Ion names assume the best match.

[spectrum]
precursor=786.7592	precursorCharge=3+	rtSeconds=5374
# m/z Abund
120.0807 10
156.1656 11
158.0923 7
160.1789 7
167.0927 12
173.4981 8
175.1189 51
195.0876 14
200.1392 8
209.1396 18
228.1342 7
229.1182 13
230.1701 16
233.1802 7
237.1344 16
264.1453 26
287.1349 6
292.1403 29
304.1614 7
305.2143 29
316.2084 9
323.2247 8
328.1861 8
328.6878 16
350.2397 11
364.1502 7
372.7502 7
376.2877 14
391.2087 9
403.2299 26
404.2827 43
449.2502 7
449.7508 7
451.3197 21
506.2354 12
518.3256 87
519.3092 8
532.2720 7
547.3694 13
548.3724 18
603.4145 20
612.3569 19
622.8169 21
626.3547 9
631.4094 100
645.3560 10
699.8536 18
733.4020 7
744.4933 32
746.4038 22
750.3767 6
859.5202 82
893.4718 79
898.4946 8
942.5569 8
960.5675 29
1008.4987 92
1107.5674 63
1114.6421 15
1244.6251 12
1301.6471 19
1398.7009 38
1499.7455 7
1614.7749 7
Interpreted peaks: b3 = 631.4094 | y8 = 1008.4987 | b2 = 518.3256 | b5 = 859.5202 | y7 = 893.4718 | y9 = 1107.5674 | y1 = 175.1189 | b1 = 404.2827 | y12 = 1398.7009 | b4 = 744.4933 | int. PGH = 292.1403 | tag ion = 305.2143 | b6 = 960.5675 | y3 = 403.2299 | y6 = 746.4038 | y10^2 = 622.8169 | a3 = 603.4145 | y11 = 1301.6471 | y12^2 = 699.8536 | int. HV-CO = 209.1396 | int. HV = 237.1344 | b8 = 1114.6421 | int. GH = 195.0876 | a1 = 376.2877 | int. ID = 229.1182 | int. PGHVD = 506.2354 | y10 = 1244.6251 | int. GH-CO = 167.0927 | y5 = 645.3560 | imm. F = 120.0807 | b9^2 = 626.3547 | int. PGHV = 391.2087 | int. NL-CO = 200.1392 | b6-H2O = 942.5569 | int. NL = 228.1342 | y2 = 304.1614 | y14 = 1614.7749 | int. DFT = 364.1502 | y4 = 532.2720 | y13 = 1499.7455 | y1-NH3 = 158.0923 | b11^2 = 733.4020 | y2-NH3 = 287.1349 | y13^2 = 750.3767
Proposed peptides:
1. (+304.21)-VNLIDTPGHVDFTLEVER, 0.99
Modifications: a TMTpro tag on the N-terminus
Formula: C99[13C]7H169N25[15N]2O33
Calculated monoisotopic mass: 2357.2552 Da
Explained intensity: 83%
Protein match: Ribosome-releasing factor 2, mitochondrial (Gfm2, Q5BJP6)

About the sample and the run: Sample origin: Rattus norvegicus. Sample conditions: material: whole brain. The proteins had been digested by trypsin. Measured on Orbitrap Fusion (HCD).